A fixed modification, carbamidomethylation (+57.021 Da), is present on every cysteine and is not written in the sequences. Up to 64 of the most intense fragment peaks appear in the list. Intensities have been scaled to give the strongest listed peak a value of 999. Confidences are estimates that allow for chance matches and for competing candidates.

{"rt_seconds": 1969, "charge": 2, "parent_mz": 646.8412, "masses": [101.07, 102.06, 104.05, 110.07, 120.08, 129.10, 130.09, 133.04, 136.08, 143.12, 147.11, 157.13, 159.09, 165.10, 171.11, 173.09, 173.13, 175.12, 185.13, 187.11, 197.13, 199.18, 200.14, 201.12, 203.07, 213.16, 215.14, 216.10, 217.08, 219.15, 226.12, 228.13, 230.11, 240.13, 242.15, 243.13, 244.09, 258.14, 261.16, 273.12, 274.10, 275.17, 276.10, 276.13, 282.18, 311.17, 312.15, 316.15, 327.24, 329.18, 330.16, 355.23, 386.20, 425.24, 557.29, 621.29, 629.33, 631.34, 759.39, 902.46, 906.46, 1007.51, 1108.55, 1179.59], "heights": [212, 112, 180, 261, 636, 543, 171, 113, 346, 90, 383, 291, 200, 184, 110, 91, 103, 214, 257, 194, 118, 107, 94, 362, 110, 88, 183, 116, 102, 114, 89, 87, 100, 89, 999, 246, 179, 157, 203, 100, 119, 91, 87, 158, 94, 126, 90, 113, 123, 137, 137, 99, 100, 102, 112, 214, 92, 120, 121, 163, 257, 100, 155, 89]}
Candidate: LATTFQEQLNK
Match confidence: 99%
Calculated mass: 1291.6772 Da; Error: -7.2 ppm; Intensity explained: 32%; Bonds covered: 8 of 10; Termini: one end was not made by the enzyme; Residues whose order the peaks leave open: E7-L9
Interpreted peaks: immonium Q (101.07) | immonium E (102.06) | immonium F (120.08) | y1-H2O (129.10) | y1-NH3 (130.09) | y1 (147.11) | a2 (157.13) | b2 (185.13) | y2 (261.16) | y5 (631.34) | y6 (759.39) | y7 (906.46) | y8 (1007.51) | y9 (1108.55) | y10 (1179.59)

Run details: Sample organism: Actinia fragacea. Sample details: extract: SDT buffer protein extract, trypsin digest. Digestion was done with trypsin. The instrument in this experiment was Q Exactive HF; ions were fragmented by HCD.